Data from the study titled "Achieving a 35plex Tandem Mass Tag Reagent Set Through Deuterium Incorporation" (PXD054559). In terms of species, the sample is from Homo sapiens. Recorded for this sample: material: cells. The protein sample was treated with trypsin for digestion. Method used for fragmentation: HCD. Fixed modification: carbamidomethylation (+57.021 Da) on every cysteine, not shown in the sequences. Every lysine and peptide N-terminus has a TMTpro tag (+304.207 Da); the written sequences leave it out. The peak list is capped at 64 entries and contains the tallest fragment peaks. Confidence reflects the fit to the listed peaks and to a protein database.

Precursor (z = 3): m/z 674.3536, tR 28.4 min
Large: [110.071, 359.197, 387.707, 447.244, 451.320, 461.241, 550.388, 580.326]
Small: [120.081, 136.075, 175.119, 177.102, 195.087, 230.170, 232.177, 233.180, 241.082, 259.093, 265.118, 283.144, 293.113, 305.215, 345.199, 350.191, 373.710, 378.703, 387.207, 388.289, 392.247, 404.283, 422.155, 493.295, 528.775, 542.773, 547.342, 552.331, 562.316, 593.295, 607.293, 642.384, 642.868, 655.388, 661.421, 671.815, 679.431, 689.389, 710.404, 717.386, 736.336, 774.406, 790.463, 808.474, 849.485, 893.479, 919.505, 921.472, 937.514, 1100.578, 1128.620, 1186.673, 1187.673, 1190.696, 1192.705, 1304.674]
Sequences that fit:
1) STSHGFYEEEVK - 99%
Mods: only the fixed ones
Theoretical neutral mass: 2020.0399 Da
Mass error: -0.4 ppm
Share of listed intensity explained: 78%
Cleavages seen: 11 of 11
Protein match: Ethylmalonyl-CoA decarboxylase (ECHDC1, Q9NTX5)
Protein positions: 33-44
Organism: Homo sapiens
Termini: one end was not made by the enzyme
Assigned peaks: 451.320 = y1; 550.388 = y2; 679.431 = y3; 808.474 = y4; 937.514 = y5; 1100.578 = y6; 1304.674 = y8; 392.247 = b1; 493.295 = b2; 580.326 = b3; 717.386 = b4; 359.197 = b4(2+); 774.406 = b5; 387.707 = b5(2+); 921.472 = b6; 461.241 = b6(2+); 542.773 = b7(2+); 607.293 = b8(2+); 671.815 = b9(2+); 736.336 = b10(2+); 661.421 = y3-H2O; 790.463 = y4-H2O; 919.505 = y5-H2O; 562.316 = b3-H2O; 350.191 = b4-H2O(2+); 378.703 = b5-H2O(2+); 552.331 = a3; 689.389 = a4; 893.479 = a6; 195.087 = internal HG; 241.082 = internal EE-H2O; 259.093 = internal EE; 265.118 = internal YE-CO; 293.113 = internal YE; 422.155 = internal YEE; 110.071 = immonium H; 120.081 = immonium F; 136.075 = immonium Y; 305.215 = whole tag